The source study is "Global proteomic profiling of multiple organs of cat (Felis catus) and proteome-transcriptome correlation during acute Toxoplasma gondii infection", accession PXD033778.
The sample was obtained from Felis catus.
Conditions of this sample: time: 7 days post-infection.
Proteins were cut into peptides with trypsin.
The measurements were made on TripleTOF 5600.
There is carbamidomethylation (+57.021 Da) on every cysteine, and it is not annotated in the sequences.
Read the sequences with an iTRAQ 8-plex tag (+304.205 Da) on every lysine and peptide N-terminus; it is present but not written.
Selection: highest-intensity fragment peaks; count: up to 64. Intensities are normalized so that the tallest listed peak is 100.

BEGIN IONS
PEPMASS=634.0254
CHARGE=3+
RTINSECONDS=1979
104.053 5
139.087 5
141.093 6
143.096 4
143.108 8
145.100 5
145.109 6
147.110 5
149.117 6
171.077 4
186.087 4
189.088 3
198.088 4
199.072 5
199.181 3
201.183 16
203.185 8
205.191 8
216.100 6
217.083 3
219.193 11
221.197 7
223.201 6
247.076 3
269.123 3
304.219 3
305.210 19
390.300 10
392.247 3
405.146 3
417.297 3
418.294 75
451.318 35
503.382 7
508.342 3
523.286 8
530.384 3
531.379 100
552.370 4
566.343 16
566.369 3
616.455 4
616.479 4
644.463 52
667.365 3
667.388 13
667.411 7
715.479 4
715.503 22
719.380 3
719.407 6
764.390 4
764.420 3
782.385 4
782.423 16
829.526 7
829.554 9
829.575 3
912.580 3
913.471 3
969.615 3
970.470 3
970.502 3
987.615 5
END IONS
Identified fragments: y(1) 451.318, y(2) 566.343, y(3) 667.388, y(4) 782.423, y(5) 913.471, y(6) 970.470, b(1) 418.294, b(2) 531.379, b(3) 644.463, b(4) 715.503, b(5) 829.554, b(7) 987.615, y(4)-18 764.420, b(6)-18 912.580, b(7)-18 969.615, a(1) 390.300, a(2) 503.382, a(3) 616.479, int AN 186.087, int DT-28 189.088, int NT-18 198.088, int DT-18 199.072, int NT 216.100, int DT 217.083, int MD 247.076, int TGMD 405.146, immonium M 104.053, cleaved tag 305.210
Candidates:
  ILIANTGMDTDK 99%
Calculated mass: 1899.0597 Da; Precursor mass error: -2.8 ppm; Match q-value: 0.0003; From protein: T-complex protein 1 subunit beta (CCT2, A0ABI7WXP9)